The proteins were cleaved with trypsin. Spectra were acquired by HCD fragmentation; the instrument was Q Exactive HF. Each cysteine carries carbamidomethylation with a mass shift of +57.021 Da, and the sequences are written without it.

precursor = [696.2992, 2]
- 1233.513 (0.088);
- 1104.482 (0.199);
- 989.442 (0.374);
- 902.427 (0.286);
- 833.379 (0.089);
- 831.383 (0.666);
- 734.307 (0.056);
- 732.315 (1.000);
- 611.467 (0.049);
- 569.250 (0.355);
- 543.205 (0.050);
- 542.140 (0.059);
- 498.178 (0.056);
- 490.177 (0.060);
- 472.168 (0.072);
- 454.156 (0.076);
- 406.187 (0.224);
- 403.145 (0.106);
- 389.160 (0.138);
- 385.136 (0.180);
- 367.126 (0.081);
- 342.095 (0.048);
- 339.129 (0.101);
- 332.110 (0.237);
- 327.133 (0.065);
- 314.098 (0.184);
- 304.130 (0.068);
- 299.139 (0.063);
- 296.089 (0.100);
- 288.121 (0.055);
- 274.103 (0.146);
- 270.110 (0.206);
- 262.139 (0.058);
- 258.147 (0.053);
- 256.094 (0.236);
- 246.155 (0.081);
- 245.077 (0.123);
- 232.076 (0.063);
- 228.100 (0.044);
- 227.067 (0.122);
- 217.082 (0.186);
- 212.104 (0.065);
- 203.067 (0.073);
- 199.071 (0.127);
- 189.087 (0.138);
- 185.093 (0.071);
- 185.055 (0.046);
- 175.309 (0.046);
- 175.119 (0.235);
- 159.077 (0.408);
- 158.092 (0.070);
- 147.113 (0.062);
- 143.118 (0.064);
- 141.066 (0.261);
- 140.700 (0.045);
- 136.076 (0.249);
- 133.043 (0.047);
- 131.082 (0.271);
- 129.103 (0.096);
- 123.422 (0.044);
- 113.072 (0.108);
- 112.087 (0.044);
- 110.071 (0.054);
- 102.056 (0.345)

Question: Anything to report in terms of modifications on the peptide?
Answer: Modifications to report: none.

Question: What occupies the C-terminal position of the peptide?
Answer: Arginine [R].

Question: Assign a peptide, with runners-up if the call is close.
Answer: ASEDSAVYYCAR
Est. probability: 99%

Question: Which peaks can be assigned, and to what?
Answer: 102.056 (E immonium), 112.087 (R-NH3 immonium), 131.082 (a2), 133.043 (C(cam) immonium), 136.076 (Y immonium), 141.066 (b2-H2O), 158.092 (y1-NH3), 159.077 (b2), 175.119 (y1), 185.055 (internal DS-H2O), 189.087 (internal SE-CO), 199.071 (internal SE-H2O), 203.067 (internal DS), 217.082 (internal SE), 227.067 (internal ED-H2O), 232.076 (internal CA), 245.077 (internal ED), 246.155 (y2), 256.094 (internal DSA-H2O), 258.147 (internal SAV), 270.110 (b3-H2O), 274.103 (internal DSA), 288.121 (b3), 299.139 (internal YY-CO), 314.098 (internal SED-H2O), 327.133 (internal YY), 332.110 (internal SED), 385.136 (b4-H2O), 389.160 (y3-NH3), 403.145 (b4), 406.187 (y3), 472.168 (b5-H2O), 490.177 (b5), 543.205 (b6-H2O), 569.250 (y4), 732.315 (y5), 831.383 (y6), 902.427 (y7), 989.442 (y8), 1104.482 (y9), 1233.513 (y10)